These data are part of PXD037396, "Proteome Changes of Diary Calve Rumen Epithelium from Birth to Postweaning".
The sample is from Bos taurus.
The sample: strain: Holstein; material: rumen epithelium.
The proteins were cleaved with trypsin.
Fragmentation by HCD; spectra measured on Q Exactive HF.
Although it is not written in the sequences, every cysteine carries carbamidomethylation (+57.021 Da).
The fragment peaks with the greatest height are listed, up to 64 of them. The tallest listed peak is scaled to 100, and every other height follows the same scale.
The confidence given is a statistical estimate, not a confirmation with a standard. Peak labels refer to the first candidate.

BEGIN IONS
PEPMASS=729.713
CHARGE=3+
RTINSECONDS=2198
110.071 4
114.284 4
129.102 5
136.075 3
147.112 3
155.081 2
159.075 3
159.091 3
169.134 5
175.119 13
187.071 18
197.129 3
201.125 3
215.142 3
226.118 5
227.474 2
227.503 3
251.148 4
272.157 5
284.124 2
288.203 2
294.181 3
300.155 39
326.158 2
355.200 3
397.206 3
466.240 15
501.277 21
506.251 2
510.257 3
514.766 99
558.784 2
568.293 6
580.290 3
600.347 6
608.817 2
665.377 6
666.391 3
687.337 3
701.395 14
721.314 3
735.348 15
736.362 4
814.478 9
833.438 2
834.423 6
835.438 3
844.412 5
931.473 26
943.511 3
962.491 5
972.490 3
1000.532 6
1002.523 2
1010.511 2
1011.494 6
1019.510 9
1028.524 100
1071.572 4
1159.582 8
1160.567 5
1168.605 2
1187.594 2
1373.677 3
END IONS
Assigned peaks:
* 159.091 = imm W
* 175.119 = y1
* 226.118 = internal GPA
* 251.148 = y5^2
* 284.124 = internal EGP
* 326.158 = b2-NH3
* 355.200 = internal TVPG
* 501.277 = y5
* 510.257 = b9^2
* 558.784 = b10^2
* 568.293 = b4
* 600.347 = y6
* 687.337 = b13^2
* 701.395 = y7
* 735.348 = b14-NH3^2
* 814.478 = y8
* 833.438 = b7
* 943.511 = y9
* 962.491 = b8
* 1000.532 = y10
* 1019.510 = b9
* 1071.572 = y11
* 1187.594 = b11
* 1373.677 = b13
Plausible peptides: {"WRPQPPAEGPAGELTVPGTAR": "99%"}
Modifications: none; Chemical formula: C97H151N29O29; Theoretical neutral mass: 2186.1232 Da; Matched intensity: 26%; From protein: Tenascin XB (TNXB, A0AAA9RSG2); Position in protein: 1116-1136; Taxon: Bos taurus; Measured neutral mass: 2186.117 Da; Residues whose order the peaks leave open: W1-Q4, P5-A7, P17-A20
Further peaks fit a co-eluting peptide: GEIMPPVGFNQNR, 2+, precursor 729.86. Ions: b2 187.071, b3 300.155, y7 834.423, y8 931.473, y9 1028.524